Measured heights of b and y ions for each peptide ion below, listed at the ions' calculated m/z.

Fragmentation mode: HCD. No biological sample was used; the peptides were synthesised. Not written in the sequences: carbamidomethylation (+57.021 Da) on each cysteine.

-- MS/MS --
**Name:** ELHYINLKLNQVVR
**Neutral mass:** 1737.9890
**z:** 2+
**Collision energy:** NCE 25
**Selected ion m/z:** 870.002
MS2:
175.119|16 = y1
274.187|5 = y2
373.256|3 = y3
380.193|52 = b3
501.314|3 = y4
543.256|40 = b4
615.357|14 = y5
656.340|28 = b5
680.409|14 = y11++
728.441|24 = y6
748.938|100 = y12++
770.383|10 = b6
805.480|27 = y13++
856.536|31 = y7
883.467|18 = b7
969.620|14 = y8
1011.562|6 = b8
1083.663|49 = y9
1124.646|6 = b9
1196.747|54 = y10
1238.689|3 = b10
1359.811|38 = y11
1564.885|5 = b13

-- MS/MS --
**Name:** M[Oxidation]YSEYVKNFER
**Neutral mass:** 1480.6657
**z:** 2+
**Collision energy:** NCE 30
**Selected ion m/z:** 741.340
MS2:
175.119|26 = y1
304.162|4 = y2
311.106|55 = b2
398.138|15 = b3
451.230|13 = y3
478.253|10 = y7++
527.181|12 = b4
542.775|11 = y8++
565.273|47 = y4
586.291|52 = y9++
667.822|20 = y10++
690.244|10 = b5
693.368|61 = y5
792.436|54 = y6
955.500|60 = y7
1084.542|43 = y8
1171.574|100 = y9
1334.638|9 = y10

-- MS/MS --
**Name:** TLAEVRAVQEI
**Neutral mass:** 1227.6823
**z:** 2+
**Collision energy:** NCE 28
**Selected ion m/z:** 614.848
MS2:
132.102|9 = y1
215.139|41 = b2
261.145|4 = y2
286.176|10 = b3
389.203|4 = y3
415.219|5 = b4
420.751|2 = b8++
484.780|4 = b9++
514.287|1 = b5
549.301|3 = b10++
670.388|5 = b6
715.410|12 = y6
741.425|4 = b7
814.478|17 = y7
840.494|27 = b8
943.521|21 = y8
968.552|32 = b9
1014.558|100 = y9
1097.595|12 = b10
1127.642|2 = y10

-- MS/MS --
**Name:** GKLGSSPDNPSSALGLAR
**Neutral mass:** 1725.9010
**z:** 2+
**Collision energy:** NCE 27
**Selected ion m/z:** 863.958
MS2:
175.119|10 = y1
186.124|17 = b2
246.156|7 = y2
299.208|13 = b3
356.229|8 = b4
359.240|2 = y3
416.262|11 = y4
443.261|8 = b5
477.238|4 = b10++
529.346|7 = y5
530.293|28 = b6
599.315|15 = y12++
600.383|5 = y6
642.831|5 = y13++
686.347|2 = y14++
687.415|7 = y7
714.857|3 = y15++
742.373|20 = b8
771.400|38 = y16++
774.447|5 = y8
835.447|7 = y17++
856.416|21 = b9
871.500|59 = y9
953.469|3 = b10
985.543|42 = y10
1100.569|7 = y11
1127.533|3 = b12
1197.622|100 = y12
1284.654|36 = y13
1311.654|7 = b14
1371.686|16 = y14
1428.708|44 = y15
1481.759|4 = b16
1541.792|12 = y16
1552.797|3 = b17

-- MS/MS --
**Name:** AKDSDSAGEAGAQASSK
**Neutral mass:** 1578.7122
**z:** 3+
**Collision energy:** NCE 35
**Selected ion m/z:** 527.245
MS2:
147.113|16 = y1
321.177|8 = y3
360.188|10 = y8++
392.214|19 = y4
517.225|13 = b5
520.273|16 = y5
591.310|27 = y6
604.257|12 = b6
648.331|100 = y7
675.294|22 = b7
719.368|48 = y8
732.316|37 = b8
848.411|9 = y9
861.358|34 = b9
905.432|9 = y10

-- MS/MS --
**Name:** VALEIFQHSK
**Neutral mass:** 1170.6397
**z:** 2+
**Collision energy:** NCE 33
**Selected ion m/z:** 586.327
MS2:
147.113|7 = y1
171.113|99 = b2
234.145|20 = y2
284.197|31 = b3
323.669|2 = y5++
371.204|57 = y3
380.211|11 = y6++
413.239|28 = b4
444.732|13 = y7++
499.262|22 = y4
501.274|45 = y8++
513.274|1 = b9++
536.793|28 = y9++
646.331|96 = y5
673.392|1 = b6
759.415|100 = y6
801.451|1 = b7
888.457|88 = y7
938.509|2 = b8
1001.541|56 = y8
1025.542|1 = b9
1072.579|22 = y9

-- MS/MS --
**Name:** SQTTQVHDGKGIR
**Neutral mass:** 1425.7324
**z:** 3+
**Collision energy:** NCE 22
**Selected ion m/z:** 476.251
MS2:
216.098|23 = b2
265.674|2 = y5++
317.146|2 = b3
323.188|1 = y6++
391.717|2 = y7++
505.281|4 = y9++
530.341|1 = y5
541.765|1 = b10++
555.804|18 = y10++
570.276|1 = b11++
606.328|100 = y11++
645.368|1 = y6
897.406|1 = b8